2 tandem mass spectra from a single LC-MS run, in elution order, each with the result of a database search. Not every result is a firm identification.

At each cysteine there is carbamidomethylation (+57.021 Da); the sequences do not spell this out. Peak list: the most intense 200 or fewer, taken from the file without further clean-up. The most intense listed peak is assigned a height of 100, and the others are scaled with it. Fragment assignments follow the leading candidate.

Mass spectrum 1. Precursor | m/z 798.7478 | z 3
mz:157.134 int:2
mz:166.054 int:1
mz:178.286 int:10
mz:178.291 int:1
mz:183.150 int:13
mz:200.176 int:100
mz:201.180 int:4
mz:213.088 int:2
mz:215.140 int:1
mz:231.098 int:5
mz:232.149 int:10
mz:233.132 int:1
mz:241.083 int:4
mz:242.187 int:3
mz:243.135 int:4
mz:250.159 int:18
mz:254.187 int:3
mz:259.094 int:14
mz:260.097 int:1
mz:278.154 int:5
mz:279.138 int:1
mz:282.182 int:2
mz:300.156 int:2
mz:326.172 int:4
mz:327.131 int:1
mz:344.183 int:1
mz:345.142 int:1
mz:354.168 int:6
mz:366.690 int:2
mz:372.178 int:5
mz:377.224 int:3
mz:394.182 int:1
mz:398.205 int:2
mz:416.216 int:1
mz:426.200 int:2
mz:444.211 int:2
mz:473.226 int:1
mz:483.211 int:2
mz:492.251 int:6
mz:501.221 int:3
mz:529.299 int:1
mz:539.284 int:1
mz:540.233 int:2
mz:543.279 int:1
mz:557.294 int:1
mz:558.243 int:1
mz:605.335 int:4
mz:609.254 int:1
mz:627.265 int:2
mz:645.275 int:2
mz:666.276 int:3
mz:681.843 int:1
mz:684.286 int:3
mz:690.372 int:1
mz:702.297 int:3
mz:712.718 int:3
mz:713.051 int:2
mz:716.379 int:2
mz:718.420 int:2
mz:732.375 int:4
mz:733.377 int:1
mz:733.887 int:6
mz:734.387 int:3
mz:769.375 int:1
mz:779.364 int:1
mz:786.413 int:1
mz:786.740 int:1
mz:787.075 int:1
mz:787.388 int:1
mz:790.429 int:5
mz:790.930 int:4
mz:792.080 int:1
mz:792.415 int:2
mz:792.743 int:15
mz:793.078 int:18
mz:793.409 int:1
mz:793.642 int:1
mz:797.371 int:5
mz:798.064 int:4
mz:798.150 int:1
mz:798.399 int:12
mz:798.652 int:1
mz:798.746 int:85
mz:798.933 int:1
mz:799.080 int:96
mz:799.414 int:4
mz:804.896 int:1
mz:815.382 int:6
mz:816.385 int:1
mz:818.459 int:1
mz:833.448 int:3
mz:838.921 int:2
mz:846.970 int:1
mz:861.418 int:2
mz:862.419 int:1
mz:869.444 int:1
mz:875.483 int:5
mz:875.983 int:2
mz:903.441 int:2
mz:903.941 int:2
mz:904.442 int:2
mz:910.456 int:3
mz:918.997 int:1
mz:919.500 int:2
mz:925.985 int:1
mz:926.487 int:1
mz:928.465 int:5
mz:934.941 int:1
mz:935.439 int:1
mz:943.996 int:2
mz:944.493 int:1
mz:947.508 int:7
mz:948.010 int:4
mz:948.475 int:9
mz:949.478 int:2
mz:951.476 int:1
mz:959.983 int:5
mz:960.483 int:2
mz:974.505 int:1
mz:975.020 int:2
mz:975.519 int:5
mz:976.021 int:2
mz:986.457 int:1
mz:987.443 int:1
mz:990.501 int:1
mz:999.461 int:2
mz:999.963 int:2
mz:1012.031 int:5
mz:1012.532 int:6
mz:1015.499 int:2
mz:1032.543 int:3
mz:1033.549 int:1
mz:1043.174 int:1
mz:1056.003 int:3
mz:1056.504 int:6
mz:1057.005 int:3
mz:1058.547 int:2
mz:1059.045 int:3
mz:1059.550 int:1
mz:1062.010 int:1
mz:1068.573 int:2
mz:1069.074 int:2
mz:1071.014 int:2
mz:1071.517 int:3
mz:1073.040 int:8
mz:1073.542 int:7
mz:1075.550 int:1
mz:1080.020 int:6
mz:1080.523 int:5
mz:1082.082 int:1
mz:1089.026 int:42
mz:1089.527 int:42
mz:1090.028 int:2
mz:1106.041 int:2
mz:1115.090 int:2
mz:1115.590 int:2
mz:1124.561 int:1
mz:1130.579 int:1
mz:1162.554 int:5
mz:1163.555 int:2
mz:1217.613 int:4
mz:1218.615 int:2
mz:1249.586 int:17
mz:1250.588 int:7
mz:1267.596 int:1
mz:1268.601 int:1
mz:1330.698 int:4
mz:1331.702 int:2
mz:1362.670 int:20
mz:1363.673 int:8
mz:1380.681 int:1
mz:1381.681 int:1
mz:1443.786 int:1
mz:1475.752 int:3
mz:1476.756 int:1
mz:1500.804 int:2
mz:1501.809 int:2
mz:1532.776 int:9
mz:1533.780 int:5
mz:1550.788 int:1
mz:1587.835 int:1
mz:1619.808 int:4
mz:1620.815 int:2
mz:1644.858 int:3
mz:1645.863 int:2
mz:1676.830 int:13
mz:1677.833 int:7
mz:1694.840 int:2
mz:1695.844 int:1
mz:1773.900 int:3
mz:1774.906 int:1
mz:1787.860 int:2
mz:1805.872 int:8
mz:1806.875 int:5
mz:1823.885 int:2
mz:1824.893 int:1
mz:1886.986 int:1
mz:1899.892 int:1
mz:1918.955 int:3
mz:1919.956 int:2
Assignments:
213.09 b2-H2O
231.10 b2
327.13 b3-H2O
345.14 b3
366.69 y7++
416.22 a4
426.20 b4-H2O
444.21 b4
543.28 b5
732.38 y7
733.38 y7 isotope
792.08 parent-H2O+++
792.42 parent-H2O+++ isotope
792.74 parent-H2O+++ 2nd isotope
793.08 parent-H2O+++ 3rd isotope
804.90 y15++
861.42 y8
862.42 y8 isotope
974.51 y9
975.02 y18++
975.52 y18++ isotope
976.02 y18++ 2nd isotope
1075.55 y10
Best match: ETNVVLKPGMTFTIEPM(ox)VNAGK selected as M+2
Est. probability: 35%
Runners-up: none
Observed mass: 2393.222 Da (M+2 peak)

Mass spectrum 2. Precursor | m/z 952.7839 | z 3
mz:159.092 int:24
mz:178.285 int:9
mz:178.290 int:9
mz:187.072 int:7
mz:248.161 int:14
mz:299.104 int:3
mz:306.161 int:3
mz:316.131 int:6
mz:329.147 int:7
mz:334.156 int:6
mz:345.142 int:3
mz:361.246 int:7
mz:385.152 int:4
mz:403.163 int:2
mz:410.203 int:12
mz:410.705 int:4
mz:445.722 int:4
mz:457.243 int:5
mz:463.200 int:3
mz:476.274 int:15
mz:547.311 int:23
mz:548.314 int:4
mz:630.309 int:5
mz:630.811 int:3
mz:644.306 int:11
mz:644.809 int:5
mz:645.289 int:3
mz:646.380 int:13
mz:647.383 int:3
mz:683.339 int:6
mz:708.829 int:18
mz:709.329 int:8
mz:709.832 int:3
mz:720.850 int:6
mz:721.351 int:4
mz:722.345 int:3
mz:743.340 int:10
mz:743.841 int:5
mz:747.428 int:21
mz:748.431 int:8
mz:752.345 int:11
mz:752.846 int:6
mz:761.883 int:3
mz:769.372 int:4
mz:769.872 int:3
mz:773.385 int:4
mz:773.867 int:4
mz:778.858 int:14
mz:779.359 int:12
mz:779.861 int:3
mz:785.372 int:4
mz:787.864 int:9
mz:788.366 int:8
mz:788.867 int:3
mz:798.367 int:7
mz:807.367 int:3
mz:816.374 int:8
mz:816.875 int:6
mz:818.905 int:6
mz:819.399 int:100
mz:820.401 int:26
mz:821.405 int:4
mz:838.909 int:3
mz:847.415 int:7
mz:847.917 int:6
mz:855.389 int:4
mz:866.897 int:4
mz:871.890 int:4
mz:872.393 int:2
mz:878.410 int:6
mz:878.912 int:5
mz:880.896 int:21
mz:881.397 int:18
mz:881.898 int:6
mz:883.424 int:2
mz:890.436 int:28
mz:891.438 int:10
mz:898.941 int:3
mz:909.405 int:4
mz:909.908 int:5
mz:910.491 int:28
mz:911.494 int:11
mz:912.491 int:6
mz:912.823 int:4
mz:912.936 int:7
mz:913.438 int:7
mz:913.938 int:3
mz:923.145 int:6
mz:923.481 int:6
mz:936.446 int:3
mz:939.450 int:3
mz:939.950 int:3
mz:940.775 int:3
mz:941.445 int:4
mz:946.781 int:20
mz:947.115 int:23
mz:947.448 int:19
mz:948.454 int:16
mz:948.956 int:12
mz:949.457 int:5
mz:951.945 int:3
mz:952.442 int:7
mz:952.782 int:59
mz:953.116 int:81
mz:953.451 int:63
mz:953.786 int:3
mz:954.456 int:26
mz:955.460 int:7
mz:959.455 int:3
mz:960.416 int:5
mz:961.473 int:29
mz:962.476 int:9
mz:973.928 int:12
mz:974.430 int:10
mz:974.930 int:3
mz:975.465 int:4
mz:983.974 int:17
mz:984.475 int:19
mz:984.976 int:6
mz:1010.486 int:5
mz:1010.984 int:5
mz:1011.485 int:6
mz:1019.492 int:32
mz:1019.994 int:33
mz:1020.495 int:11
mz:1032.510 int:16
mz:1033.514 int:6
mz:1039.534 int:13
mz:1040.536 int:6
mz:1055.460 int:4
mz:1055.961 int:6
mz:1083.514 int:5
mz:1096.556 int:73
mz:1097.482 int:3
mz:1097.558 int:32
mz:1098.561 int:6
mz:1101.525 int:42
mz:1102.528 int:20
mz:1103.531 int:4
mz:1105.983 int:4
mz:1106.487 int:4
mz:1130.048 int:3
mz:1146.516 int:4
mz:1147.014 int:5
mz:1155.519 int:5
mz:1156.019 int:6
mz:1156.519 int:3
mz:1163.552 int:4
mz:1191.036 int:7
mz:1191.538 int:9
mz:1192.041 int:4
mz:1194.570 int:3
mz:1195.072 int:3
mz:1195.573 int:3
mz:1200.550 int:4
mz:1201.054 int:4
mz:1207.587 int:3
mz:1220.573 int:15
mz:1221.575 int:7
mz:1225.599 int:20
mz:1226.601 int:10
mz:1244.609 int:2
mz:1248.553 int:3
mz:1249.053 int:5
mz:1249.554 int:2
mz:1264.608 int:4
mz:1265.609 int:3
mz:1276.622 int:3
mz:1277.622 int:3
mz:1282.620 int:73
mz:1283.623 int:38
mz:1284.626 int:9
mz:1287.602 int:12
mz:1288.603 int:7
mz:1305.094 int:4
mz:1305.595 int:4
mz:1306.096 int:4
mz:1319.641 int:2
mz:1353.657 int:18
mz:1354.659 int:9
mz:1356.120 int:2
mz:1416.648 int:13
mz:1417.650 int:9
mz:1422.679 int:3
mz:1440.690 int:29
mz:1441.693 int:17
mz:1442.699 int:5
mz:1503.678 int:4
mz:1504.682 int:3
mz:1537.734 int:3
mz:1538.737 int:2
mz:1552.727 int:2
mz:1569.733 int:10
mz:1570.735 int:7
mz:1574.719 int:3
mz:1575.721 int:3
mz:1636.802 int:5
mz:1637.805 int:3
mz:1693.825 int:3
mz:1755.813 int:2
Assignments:
159.09 imm. W
187.07 GE internal
248.16 y2
306.16 FW-CO internal
316.13 WE internal
329.15 b4
334.16 FW internal
345.14 ESAG internal
361.25 y3
385.15 WES-H2O internal
403.16 WES internal
457.24 b5
463.20 FWE internal
476.27 y4
547.31 y5
548.31 y5 isotope
644.31 b12++
644.81 b12++ isotope
645.29 PEN(deam)GVF internal
646.38 y6
647.38 y6 isotope
683.34 b7
708.83 b13++
709.33 b13++ isotope
709.83 b13++ 2nd isotope
720.85 y14++
721.35 y14++ isotope
743.34 b14-H2O++
743.84 b14-H2O++ isotope
747.43 y7
748.43 y7 isotope
752.35 b14++
752.85 b14++ isotope
778.86 b15-H2O++
779.36 b15-H2O++ isotope
779.86 b15-H2O++ 2nd isotope
785.37 y15++
787.86 b15++
788.37 b15++ isotope
788.87 b15++ 2nd isotope
798.37 b8
807.37 b16-H2O++
816.37 b16++
816.88 b16++ isotope
855.39 b9
871.89 b17-H2O++
872.39 b17-H2O++ isotope
878.41 y16++
878.91 y16++ isotope
880.90 b17++
881.40 b17++ isotope
881.90 b17++ 2nd isotope
909.41 b18++
909.91 b18++ isotope
910.49 y8
911.49 y8 isotope
912.49 y8 2nd isotope
936.45 b10-H2O
946.78 parent-H2O+++
947.12 parent-H2O+++ isotope
947.45 parent-H2O+++ 2nd isotope
952.78 parent+++
953.12 parent+++ isotope
953.45 parent+++ 2nd isotope
953.79 parent+++ 3rd isotope
973.93 b19++
974.43 b19++ isotope
974.93 b19++ 2nd isotope
1039.53 y9
1040.54 y9 isotope
1055.46 b20++
1055.96 b20++ isotope
1083.51 b11-H2O
1096.56 y10
1097.56 y10 isotope
1098.56 y10 2nd isotope
1101.53 b11
1102.53 b11 isotope
1103.53 b11 2nd isotope
1105.98 b21++
1106.49 b21++ isotope
1146.52 b22-H2O++
1147.01 b22-H2O++ isotope
1155.52 b22++
1156.02 b22++ isotope
1156.52 b22++ 2nd isotope
1191.04 b23++
1191.54 b23++ isotope
1192.04 b23++ 2nd isotope
1200.55 y22++
1201.05 y22++ isotope
1207.59 y11-H2O
1225.60 y11
1226.60 y11 isotope
1248.55 b24++
1249.05 b24++ isotope
1249.55 b24++ 2nd isotope
1264.61 y23++
1282.62 y12
1283.62 y12 isotope
1284.63 y12 2nd isotope
1287.60 b12
1288.60 b12 isotope
1305.09 b25++
1305.60 b25++ isotope
1306.10 b25++ 2nd isotope
1353.66 y13
1354.66 y13 isotope
1416.65 b13
1417.65 b13 isotope
1422.68 y14-H2O
1440.69 y14
1441.69 y14 isotope
1442.70 y14 2nd isotope
1503.68 b14
1504.68 b14 isotope
1569.73 y15
1570.74 y15 isotope
1574.72 b15
1575.72 b15 isotope
1755.81 y16
Best match: AAGEKPEN(deam)GVFWESAGEGEYTVADITK
Est. probability: 99%
Runners-up: none
Protein match: Chaperone protein HtpG (htpG, P0A6Z5)
Protein positions: 143-169
Protein's organism: Escherichia coli
Observed mass: 2855.330 Da

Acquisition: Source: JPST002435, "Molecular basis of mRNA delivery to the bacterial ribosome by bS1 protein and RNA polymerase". Species of origin: Escherichia coli. The sample: fraction: peptide SEC fraction 7. Digestion was done with trypsin. The instrument in this experiment was Orbitrap Fusion Lumos; ions were fragmented by HCD.